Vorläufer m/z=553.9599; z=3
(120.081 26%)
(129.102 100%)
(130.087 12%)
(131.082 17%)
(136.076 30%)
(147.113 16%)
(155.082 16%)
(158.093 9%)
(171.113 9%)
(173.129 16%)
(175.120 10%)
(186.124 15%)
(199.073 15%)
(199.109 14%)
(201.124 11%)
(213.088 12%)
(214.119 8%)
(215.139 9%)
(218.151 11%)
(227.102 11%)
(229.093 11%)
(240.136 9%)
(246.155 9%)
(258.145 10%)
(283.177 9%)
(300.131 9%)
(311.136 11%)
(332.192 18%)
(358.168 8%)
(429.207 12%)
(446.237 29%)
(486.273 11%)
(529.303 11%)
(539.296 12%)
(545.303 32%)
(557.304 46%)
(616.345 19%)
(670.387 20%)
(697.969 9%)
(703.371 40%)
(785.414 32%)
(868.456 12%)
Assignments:
147.113,y1 +K
218.151,y2 +A
332.192,y3 +N
446.237,y4 +N
545.303,y5 +V
616.345,y6 +A
703.371,y7 +S
186.124,b2 +KG
486.273,b6
557.304,b7 +A
670.387,b8 +L
785.414,b9 +D
129.102,y1-H2O
130.087,y1-NH3
201.124,y2-NH3
429.207,y4-NH3
539.296,b7-H2O
868.456,b10-H2O
171.113,AV internal
214.119,VN internal
229.093,NN internal
240.136,SAV-H2O internal
258.145,SAV internal
300.131,NNA internal
Candidate: KGGVSGALDTASAVNNAK
Probability correct: 99%
Alternatives: nothing close
Calculated mass: 1658.8588 Da
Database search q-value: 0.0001
Neutral mass: 1658.858 Da

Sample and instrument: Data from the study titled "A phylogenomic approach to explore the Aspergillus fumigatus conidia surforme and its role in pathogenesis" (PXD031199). Conditions of this sample: material: conidial surface peptides (trypsin shaving); medium: potato dextrose agar. For digestion, trypsin was used. The experiment used Q Exactive HF as its mass spectrometer.